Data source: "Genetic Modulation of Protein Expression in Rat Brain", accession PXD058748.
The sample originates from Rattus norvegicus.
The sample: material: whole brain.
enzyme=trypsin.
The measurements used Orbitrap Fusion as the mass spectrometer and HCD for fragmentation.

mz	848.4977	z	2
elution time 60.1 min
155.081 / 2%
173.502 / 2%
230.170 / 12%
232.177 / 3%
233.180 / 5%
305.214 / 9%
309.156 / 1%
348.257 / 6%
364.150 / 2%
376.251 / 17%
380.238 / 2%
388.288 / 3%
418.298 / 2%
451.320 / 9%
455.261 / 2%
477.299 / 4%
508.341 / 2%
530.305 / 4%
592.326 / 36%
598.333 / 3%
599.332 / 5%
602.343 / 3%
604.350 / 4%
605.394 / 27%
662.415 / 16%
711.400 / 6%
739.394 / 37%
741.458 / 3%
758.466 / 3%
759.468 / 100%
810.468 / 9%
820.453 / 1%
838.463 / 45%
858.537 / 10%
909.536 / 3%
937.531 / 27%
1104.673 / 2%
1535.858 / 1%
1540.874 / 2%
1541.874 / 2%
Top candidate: (tmtpro)-ATDFVVPGPGK(tmtpro)
Estimated confidence: secure
PTMs: a TMTpro tag on the N-terminus and a TMTpro tag on K11 | Calculated monoisotopic mass: 1694.9853 Da | Cleavages seen: 10 of 10 | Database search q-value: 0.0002 | Observed mass: 1694.981 Da | Residues whose order the peaks leave open: none
Assigned peaks: {"y5": 759.468, "b5": 838.463, "b4": 739.394, "b3": 592.326, "b6": 937.531, "y3": 605.394, "b1": 376.251, "y4": 662.415, "y6": 858.537, "a5": 810.468, "tag ion": 305.214, "y1": 451.320, "a4": 711.400, "a1": 348.257, "b2": 477.299, "a6": 909.536, "internal TDF": 364.150, "y2": 508.341, "y8": 1104.673, "internal PG": 155.081, "y5(2+)": 380.238, "internal PGPG": 309.156, "b5-18": 820.453}